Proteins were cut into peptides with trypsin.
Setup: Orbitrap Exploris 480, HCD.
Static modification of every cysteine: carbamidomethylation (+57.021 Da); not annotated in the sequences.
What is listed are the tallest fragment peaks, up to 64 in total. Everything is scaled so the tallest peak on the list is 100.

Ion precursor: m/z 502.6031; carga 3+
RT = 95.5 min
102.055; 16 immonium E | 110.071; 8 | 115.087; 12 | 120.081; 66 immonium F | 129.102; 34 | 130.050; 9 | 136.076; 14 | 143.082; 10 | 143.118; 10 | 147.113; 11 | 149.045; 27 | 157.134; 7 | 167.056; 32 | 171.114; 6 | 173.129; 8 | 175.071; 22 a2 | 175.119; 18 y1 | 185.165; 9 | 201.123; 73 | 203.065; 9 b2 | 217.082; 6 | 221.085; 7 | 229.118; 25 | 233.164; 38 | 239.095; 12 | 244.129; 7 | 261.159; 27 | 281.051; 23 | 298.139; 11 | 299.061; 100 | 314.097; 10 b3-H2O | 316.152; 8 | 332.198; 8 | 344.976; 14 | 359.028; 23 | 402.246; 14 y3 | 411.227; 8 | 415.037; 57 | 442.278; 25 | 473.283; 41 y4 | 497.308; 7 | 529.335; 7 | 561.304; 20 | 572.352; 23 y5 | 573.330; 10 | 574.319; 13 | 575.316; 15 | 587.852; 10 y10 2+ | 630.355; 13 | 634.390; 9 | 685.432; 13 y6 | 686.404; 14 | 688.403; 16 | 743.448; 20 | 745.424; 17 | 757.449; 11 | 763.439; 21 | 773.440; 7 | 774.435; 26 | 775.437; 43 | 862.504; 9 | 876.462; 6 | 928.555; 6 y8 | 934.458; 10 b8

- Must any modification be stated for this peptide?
  No, none to report.

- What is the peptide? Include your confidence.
  DSEFVDKLVAINR (very strong)

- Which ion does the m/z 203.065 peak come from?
  The peak at m/z 203.065 belongs to b2, i.e. the first 2 residues (DS), charge 1+.

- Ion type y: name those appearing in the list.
  y1, y3, y4, y5, y6, y8 and y10.

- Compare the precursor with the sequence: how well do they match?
  Theoretical m/z 502.6035; mass error -0.7 ppm.